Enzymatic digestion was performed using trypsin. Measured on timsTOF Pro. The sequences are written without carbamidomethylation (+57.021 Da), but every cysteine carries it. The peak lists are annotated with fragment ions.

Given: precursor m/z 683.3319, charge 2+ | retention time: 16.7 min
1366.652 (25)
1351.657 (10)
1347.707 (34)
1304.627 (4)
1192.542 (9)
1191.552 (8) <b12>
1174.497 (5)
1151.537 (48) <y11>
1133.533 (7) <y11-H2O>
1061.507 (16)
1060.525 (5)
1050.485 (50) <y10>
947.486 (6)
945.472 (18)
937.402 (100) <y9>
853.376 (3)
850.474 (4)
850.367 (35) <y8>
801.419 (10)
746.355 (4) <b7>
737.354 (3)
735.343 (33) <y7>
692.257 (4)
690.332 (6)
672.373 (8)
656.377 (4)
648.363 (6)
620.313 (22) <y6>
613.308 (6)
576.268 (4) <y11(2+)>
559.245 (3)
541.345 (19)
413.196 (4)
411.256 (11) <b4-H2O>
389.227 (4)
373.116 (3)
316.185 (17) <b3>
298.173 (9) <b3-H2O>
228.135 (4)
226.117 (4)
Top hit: TLTISDN[Deamidated]GVGMTR
Certainty: 0.99
Chemical formula: C55H96N16O22S | Precursor mass error: -8.3 ppm | Cleavages seen: 7 of 12 | Measured neutral mass: 1364.649 Da | Residues the ladder does not order: T1-L2, G8-T12